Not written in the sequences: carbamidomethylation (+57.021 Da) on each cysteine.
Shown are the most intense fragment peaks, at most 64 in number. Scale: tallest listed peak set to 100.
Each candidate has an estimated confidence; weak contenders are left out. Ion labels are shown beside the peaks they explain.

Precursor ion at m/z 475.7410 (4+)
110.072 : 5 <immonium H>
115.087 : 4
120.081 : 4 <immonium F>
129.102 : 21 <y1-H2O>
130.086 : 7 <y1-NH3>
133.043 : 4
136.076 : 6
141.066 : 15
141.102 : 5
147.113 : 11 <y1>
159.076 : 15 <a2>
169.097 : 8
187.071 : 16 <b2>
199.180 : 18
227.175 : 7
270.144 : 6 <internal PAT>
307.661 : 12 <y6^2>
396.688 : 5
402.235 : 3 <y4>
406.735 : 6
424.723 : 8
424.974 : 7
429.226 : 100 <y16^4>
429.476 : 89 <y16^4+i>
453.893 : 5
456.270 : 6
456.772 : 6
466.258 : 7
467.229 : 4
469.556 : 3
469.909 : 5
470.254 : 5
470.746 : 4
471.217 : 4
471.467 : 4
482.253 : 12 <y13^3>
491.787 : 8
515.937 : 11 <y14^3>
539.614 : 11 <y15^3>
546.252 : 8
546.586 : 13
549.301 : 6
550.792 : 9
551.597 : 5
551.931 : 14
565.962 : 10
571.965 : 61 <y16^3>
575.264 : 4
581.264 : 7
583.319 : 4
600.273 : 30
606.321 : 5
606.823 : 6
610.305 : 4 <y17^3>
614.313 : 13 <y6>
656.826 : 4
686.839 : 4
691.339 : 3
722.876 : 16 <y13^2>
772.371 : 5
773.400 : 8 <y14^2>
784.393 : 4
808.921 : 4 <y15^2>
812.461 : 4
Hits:
1. ADPATPGRVHFHPDSPAK (0.90)
PTMs: none
Elemental formula: C84H126N26O25
Calculated mass: 1898.9387 Da
Explained intensity: 59%
Neutral mass: 1898.935 Da
Residues whose order the peaks leave open: P6-H12, P13-D14, S15-A17

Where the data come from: Sample details: run type: standard. Fragmentation = HCD. These are synthetic peptides, not a digest.